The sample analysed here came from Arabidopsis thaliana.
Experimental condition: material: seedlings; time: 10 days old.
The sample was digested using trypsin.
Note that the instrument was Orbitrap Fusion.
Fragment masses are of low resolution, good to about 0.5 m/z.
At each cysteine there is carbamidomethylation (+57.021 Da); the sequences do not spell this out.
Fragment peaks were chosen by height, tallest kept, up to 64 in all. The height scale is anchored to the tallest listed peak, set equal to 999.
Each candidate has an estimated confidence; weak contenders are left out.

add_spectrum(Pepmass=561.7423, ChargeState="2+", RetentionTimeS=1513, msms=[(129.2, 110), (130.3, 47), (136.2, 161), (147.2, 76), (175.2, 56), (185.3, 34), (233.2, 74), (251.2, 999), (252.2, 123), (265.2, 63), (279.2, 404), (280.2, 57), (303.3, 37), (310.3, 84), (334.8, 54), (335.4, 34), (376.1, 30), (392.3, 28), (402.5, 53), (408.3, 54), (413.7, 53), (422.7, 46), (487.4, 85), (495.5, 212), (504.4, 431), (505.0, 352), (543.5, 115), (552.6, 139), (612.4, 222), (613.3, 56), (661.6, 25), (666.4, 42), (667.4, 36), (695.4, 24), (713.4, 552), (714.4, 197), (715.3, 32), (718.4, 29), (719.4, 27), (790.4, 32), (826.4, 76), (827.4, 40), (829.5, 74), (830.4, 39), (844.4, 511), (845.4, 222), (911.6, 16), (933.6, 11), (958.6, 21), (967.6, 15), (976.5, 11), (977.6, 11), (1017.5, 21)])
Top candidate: DYMTSSQYK, confident, 99%
PTMs: none | Error: +0.1 ppm | Matched intensity: 72% | Bond coverage: 6 of 8 | Species: Arabidopsis thaliana | Stretches of unproven order: S5-Q7
Annotated peaks:
ion	m/z
a2	251.2
y6	713.4
y7	844.4
y8^2+	504.4
b2	279.2
y5	612.4
y7 isotope	845.4
y8-H2O^2+	495.5
y6 isotope	714.4
immonium Y	136.2
p-H2O^2+	552.6
y1-H2O	129.2
y2	310.3
y7-H2O	826.4
y1	147.2
y5 isotope	613.3
y7^2+	422.7
b3-H2O	392.3
y6-H2O	695.4
b8-H2O	958.6
b8	976.5